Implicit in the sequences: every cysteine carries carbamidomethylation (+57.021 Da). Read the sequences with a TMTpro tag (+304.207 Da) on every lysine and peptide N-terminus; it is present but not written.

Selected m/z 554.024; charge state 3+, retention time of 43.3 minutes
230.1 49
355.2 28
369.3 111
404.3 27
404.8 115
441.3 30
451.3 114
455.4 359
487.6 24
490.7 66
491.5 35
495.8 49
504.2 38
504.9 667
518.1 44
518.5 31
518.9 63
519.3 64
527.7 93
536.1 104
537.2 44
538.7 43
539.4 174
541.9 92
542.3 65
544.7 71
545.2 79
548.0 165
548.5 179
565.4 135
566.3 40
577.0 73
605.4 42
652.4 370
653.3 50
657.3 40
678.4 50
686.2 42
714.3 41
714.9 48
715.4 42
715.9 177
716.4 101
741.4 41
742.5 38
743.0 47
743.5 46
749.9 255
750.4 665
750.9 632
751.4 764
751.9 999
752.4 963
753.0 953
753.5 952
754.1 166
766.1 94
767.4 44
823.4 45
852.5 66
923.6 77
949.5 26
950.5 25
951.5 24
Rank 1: KATVSGGK (0.99)
Chemical formula: C55[13C]21H133N13[15N]6O20; Monoisotopic mass: 1659.0501 Da; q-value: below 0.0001; Taxon: Streptomyces formicae; Residues the ladder does not order: none
Annotation:
- 369.3: b1++
- 404.8: b2++
- 451.3: y1
- 455.4: b3++
- 504.9: b4++
- 539.4: b5-H2O++
- 565.4: y3
- 566.3: y3 M+1
- 577.0: b6++
- 605.4: b7++
- 652.4: y4
- 653.3: y4 M+1
- 751.4: y5
- 852.5: y6
- 923.6: y7

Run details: Organism: Streptomyces formicae. Sample details: material: whole-cell biomass; medium: SFM agar; time: 5 days growth. Protein digestion was performed with trypsin. Instrument and fragmentation method: Orbitrap Eclipse, CID. Low-resolution MS/MS; allow 0.5 m/z on fragment masses.